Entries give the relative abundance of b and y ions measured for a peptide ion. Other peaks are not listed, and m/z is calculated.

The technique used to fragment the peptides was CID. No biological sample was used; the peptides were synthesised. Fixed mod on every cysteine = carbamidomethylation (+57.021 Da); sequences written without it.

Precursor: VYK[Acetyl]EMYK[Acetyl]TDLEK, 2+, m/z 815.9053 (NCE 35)
263.139 3 b2
276.155 4 y2
389.239 7 y3
433.245 42 b3
504.266 24 y4
562.287 17 b4
564.276 2 b8++
599.787 1 y9++
605.314 45 y5
621.789 1 b9++
684.839 100 y10++
693.328 21 b5
766.371 15 y11++
775.420 41 y6
856.391 21 b6
938.483 64 y7
1026.496 37 b7
1069.523 57 y8
1127.544 14 b8
1198.566 83 y9
1242.571 8 b9
1355.655 9 b10
1368.672 16 y10
1484.698 13 b11

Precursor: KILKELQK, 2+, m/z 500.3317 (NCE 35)
147.113 5 y1
242.186 8 b2
275.171 3 y2
355.270 11 b3
379.742 5 y6++
388.255 11 y3
427.279 8 b7++
436.284 29 y7++
483.365 100 b4
517.298 12 y4
612.408 8 b5
645.393 14 y5
725.492 12 b6
758.477 59 y6
853.551 24 b7
871.561 38 y7

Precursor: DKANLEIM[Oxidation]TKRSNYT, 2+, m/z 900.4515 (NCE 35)
542.293 10 b5
640.305 20 y5
671.336 10 b6
743.372 10 y12++
759.391 15 b13++
768.400 10 y6
778.891 25 y13++
784.420 10 b7
840.922 65 b14++
842.938 100 y14++
869.448 55 y7
1016.483 15 y8
1129.567 20 y9
1160.598 10 b10
1258.610 15 y10
1371.694 5 y11

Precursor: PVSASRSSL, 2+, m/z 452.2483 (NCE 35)
132.102 2 y1
197.128 32 b2
219.134 5 y2
284.160 6 b3
299.669 1 b6++
343.185 4 b7++
354.188 2 y7++
355.198 4 b4
386.701 63 b8++
403.722 4 y8++
462.267 2 y4
549.299 10 y5
598.331 3 b6
620.336 9 y6
685.363 1 b7
707.368 100 y7
772.395 5 b8
806.437 6 y8

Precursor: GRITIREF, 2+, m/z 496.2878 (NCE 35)
166.086 25 y1
214.130 21 b2
214.634 5 b4++
271.176 2 b5++
282.661 5 y4++
295.129 2 y2
327.214 6 b3
349.227 71 b6++
389.727 3 y6++
413.748 100 b7++
428.262 13 b4
451.230 21 y3
467.777 25 y7++
541.346 32 b5
564.314 21 y4
665.362 65 y5
697.447 3 b6
778.446 65 y6
826.489 13 b7

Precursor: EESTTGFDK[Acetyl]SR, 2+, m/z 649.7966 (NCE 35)
259.092 4 b2
262.151 14 y2
346.124 3 b3
426.714 4 y7++
432.257 18 y3
447.172 4 b4
477.238 5 y8++
519.225 1 b9++
520.754 14 y9++
547.283 48 y4
548.220 12 b5
562.741 1 b10++
585.275 28 y10++
605.241 8 b6
694.352 20 y5
751.373 100 y6
752.310 24 b7
852.421 66 y7
867.337 3 b8
953.469 7 y8
1037.442 2 b9
1040.501 15 y9
1124.474 2 b10
1169.543 2 y10

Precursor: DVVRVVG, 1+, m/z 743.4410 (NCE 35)
215.103 1 b2
314.171 5 b3
430.277 3 y4
470.272 26 b4
529.346 5 y5
569.341 11 b5
628.414 100 y6
668.409 21 b6

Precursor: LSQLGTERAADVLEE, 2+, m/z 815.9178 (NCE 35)
277.103 7 y2
329.182 4 b3
390.187 22 y3
442.266 4 b4
443.243 1 b8++
489.255 8 y4
499.287 2 b5
514.280 1 b10++
571.794 12 b11++
600.335 3 b6
604.282 10 y5
621.328 42 b12++
675.320 5 y6
677.870 34 b13++
715.860 4 y13++
729.378 3 b7
742.391 100 b14++
746.357 5 y7
759.376 2 y14++
885.479 12 b8
902.458 7 y8
956.516 14 b9
1027.553 50 b10
1031.500 6 y9
1132.548 6 y10
1142.580 31 b11
1189.570 20 y11
1241.648 98 b12
1302.654 6 y12
1354.733 57 b13

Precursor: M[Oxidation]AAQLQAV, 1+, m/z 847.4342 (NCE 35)
290.117 3 b3
418.175 12 b4
430.266 2 y4
531.260 38 b5
558.325 8 y5
629.362 8 y6
659.318 55 b6
730.355 100 b7

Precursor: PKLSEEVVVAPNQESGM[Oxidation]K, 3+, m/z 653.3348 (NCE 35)
226.155 3 b2
339.239 1 b3
351.170 2 y3
392.216 4 b7++
426.271 2 b4
438.202 7 y4
441.750 18 b8++
453.703 100 y8++
489.221 62 y9++
491.284 33 b9++
526.803 63 b10++
538.756 11 y10++
555.314 3 b5
567.244 11 y5
575.329 3 b11++
588.290 9 y11++
632.351 17 b12++
637.824 4 y12++
684.356 3 b6
695.303 3 y6
696.380 6 b13++
702.345 2 y13++
760.901 6 b14++
766.867 2 y14++
783.425 12 b7
804.417 4 b15++
809.346 8 y7
810.383 1 y15++
832.928 4 b16++
866.925 2 y16++
882.493 25 b8
906.399 97 y8
930.972 2 y17++
977.436 29 y9
981.562 22 b9
1052.599 32 b10
1076.504 9 y10
1175.573 2 y11

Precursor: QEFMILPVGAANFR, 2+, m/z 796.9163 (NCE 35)
322.187 2 y2
436.230 5 y3
507.267 6 y4
536.217 3 b4
578.305 1 y5
594.832 1 y11++
635.326 16 y6
649.301 20 b5
734.394 2 y7
762.385 67 b6
831.447 100 y8
859.438 1 b7
944.531 25 y9
958.507 6 b8
1057.615 2 y10
1086.565 2 b10
1157.602 1 b11
1271.645 1 b12